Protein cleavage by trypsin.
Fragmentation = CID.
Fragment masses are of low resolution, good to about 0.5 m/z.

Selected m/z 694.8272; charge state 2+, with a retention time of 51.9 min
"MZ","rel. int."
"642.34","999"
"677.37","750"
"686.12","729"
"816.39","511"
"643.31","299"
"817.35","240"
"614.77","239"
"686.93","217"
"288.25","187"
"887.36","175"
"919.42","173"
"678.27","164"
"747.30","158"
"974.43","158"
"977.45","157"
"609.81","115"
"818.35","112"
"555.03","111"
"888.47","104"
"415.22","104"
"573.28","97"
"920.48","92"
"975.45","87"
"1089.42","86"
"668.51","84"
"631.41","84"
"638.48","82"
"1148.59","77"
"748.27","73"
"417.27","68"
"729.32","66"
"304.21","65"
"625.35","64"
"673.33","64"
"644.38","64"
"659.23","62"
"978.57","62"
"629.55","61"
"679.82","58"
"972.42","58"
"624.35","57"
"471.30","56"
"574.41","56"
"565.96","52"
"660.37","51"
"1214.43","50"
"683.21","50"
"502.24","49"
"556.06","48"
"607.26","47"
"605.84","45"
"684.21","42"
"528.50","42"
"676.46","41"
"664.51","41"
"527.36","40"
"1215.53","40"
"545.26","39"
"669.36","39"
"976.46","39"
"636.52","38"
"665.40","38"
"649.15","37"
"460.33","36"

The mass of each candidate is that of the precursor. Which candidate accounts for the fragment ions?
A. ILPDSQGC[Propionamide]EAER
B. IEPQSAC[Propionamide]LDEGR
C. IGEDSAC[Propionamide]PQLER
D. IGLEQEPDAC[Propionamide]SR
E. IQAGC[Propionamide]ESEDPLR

C, namely IGEDSAC[Propionamide]PQLER. How many b and y ions match? 4 for A, 5 for B, 16 for C, 4 for D and 6 for E.

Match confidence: strong
Ion assignments:
- y5, 642.34
- prec-H2O++, 686.12
- y6, 816.39
- y5 isotope, 643.31
- y6 isotope, 817.35
- y7, 887.36
- b7, 747.30
- y8, 974.43
- y10++, 609.81
- y7 isotope, 888.47
- b4, 415.22
- b6, 573.28
- y8 isotope, 975.45
- y9, 1089.42
- y11++, 638.48
- b7 isotope, 748.27
- y3, 417.27
- b7-H2O, 729.32
- y2, 304.21
- y5-NH3, 625.35
- b9, 972.42
- y5-H2O, 624.35
- b11, 1214.43
- b5, 502.24
- y4-H2O, 527.36
- b11 isotope, 1215.53